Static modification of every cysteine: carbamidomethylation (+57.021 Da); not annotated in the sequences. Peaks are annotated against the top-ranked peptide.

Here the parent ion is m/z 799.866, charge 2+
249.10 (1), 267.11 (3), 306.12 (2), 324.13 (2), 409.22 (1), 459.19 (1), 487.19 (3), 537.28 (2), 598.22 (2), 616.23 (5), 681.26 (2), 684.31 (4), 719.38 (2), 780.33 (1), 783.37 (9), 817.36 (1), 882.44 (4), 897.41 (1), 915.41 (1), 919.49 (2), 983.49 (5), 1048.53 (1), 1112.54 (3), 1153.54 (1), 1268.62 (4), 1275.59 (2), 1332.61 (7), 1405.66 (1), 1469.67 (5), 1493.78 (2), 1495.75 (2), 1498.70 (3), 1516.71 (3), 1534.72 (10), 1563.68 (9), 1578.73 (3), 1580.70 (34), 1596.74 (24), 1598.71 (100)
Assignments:
y3 +SFR	409.22
y5 +GA	537.28
y6 +M[Oxidation]	684.31
y7 +V	783.37
y8 +V	882.44
y9 +T	983.49
y10 +E	1112.54
y11 +Y	1275.59
y12 +G	1332.61
y13 +H	1469.67
b2 +EH	267.11
b3 +G	324.13
b4 +Y	487.19
b5 +E	616.23
b8 +TVV	915.41
y7-CH4SO	719.38
y10-CH4SO	1048.53
y12-CH4SO	1268.62
b2-H2O	249.10
b3-H2O	306.12
b5-H2O	598.22
b8-H2O	897.41
a4	459.19
parent	1598.71
Best match: EHGYETVVM[Oxidation]GASFR (prob. 0.99)
Mods: oxidation on M9 | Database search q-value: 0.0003 | Protein's organism: Escherichia coli | Precursor neutral mass: 1597.717 Da

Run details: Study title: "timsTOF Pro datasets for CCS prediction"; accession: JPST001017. Species of origin: Escherichia coli. The sample: run type: fraction series; extract: tryptic digest, SCX StageTip fractionation; fraction: SCX fraction 1. Peptides were produced with trypsin as the protease. MS instrument: timsTOF Pro.